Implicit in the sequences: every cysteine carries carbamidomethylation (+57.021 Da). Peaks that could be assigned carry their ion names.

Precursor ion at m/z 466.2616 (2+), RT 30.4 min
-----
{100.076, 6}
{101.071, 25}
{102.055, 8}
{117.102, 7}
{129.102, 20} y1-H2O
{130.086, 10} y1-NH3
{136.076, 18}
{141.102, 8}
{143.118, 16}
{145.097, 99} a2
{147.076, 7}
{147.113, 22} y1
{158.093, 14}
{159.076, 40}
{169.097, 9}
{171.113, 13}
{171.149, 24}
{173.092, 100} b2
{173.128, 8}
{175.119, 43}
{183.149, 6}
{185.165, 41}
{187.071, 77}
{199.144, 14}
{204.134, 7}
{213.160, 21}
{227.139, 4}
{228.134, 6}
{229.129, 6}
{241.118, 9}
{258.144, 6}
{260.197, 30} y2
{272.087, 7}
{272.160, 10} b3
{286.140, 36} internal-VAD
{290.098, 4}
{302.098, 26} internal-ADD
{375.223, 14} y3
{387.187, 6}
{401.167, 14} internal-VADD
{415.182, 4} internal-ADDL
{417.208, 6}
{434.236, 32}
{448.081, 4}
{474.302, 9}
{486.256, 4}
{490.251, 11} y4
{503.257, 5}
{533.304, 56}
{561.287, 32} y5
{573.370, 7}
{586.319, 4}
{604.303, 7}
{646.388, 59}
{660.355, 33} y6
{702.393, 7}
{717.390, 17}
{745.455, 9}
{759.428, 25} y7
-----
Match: TAVVADDLK
Match probability: 0.90
Formula: C40H70N10O15; Precursor error: +6.9 ppm; Explained intensity: 41%; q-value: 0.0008; Neutral mass: 930.509 Da; Order not shown by the fragments: T1-A2

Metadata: The sample was sourced from Synechococcus elongatus PCC 7942 = FACHB-805. Recorded for this sample: strain: PCC 7942; material: isolated thylakoid membranes; genotype: wild type; medium: BG11; treatment: growth light (40 µmol photons m-2 s-1); time: 14 days. The sample was digested using trypsin. The data come from Q Exactive.